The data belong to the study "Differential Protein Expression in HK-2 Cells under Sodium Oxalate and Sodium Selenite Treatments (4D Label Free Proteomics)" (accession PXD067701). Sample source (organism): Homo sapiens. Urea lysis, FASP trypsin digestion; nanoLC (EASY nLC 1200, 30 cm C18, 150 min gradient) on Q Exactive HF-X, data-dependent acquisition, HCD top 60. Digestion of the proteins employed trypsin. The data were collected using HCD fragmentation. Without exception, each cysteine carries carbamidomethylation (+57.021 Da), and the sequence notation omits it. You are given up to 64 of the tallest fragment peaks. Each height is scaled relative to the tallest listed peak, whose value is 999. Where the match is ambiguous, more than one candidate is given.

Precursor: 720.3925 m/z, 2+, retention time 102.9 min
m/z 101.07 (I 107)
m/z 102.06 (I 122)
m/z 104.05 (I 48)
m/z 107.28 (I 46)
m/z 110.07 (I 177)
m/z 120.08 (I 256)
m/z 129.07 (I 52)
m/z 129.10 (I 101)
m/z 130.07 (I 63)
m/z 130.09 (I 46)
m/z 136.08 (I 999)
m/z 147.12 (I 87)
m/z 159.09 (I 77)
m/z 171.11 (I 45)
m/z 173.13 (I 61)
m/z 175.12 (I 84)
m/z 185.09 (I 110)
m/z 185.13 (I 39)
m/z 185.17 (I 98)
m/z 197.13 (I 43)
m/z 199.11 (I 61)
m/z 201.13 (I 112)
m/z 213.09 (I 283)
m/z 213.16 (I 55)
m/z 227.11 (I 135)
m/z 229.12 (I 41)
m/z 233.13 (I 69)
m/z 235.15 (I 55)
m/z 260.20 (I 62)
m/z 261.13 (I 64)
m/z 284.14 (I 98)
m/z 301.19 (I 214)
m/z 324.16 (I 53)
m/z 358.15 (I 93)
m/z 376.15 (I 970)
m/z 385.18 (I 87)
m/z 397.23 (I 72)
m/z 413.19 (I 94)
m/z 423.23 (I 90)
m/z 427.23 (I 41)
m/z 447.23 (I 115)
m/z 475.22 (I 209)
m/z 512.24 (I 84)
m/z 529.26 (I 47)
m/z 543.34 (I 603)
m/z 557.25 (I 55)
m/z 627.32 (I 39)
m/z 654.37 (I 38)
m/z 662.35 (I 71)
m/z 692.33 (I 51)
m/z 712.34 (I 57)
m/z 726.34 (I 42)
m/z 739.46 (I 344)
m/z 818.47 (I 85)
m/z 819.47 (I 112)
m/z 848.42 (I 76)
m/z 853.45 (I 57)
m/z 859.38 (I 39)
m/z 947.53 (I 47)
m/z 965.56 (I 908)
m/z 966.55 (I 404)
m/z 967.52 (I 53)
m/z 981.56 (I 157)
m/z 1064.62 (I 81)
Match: DPYVPEPVPWLK (99%)
PTMs: none | Elemental formula: C71H102N14O18 | Error: +14.4 ppm | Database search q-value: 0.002 | Organism: Homo sapiens | Neutral mass: 1438.770 Da
Fragment matches: 102.06 immonium E; 129.10 y1-18; 130.09 y1-17; 136.08 immonium Y; 147.12 y1; 159.09 immonium W; 185.09 a2; 197.13 internal-VP; 199.11 internal-PE-28; 213.09 b2; 227.11 internal-PE; 233.13 internal-PY-28; 260.20 y2; 261.13 internal-PY; 284.14 internal-PW; 324.16 internal-PEP; 358.15 b3-18; 376.15 b3; 397.23 internal-PWL; 423.23 internal-VPEP; 447.23 a4; 475.22 b4; 543.34 y4; 654.37 y11-17(2+); 739.46 y6; 947.53 y8-18; 965.56 y8; 1064.62 y9